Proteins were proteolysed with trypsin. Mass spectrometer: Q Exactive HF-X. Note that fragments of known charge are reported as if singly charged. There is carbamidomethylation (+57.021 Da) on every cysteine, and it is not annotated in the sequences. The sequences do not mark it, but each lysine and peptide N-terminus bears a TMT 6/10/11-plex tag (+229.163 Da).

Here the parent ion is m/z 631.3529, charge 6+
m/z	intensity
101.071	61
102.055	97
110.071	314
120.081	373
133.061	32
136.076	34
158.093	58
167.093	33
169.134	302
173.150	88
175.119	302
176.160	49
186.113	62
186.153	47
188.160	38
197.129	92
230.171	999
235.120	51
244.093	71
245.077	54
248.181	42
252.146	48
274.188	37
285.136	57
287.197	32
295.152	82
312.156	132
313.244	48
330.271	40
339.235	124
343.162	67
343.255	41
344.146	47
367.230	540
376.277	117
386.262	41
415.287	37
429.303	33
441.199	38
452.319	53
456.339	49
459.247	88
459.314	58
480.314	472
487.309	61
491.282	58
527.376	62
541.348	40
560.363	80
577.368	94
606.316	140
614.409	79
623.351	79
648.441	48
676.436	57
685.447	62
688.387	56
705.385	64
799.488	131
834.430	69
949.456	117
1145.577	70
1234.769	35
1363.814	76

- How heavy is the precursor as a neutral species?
  3782.074 Da, where the mass equals 6 times (m/z − 1.00728).

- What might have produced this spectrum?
  HLPVNSKEFLAKEESQIPVDEVFFHR [almost certain, 99%]

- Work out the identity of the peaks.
  175.119  y_1
459.247  y_3
606.316  y_4
705.385  y_5
834.430  y_6
949.456  y_7
1145.577  y_9
367.230  b_1
480.314  b_2
577.368  b_3
676.436  b_4
1234.769  b_7
1363.814  b_8
158.093  y_1-17
295.152  y_2-17
339.235  a_1
452.319  a_2
648.441  a_4
169.134  int. PV-28
197.129  int. PV
245.077  int. DE
285.136  int. FH
312.156  int. PVD
344.146  int. VDE
429.303  int. AK
441.199  int. PVDE
459.314  int. KE-28
487.309  int. KE
688.387  int. NSKE
101.071  immonium Q
102.055  immonium E
110.071  immonium H
120.081  immonium F
230.171  cleaved tag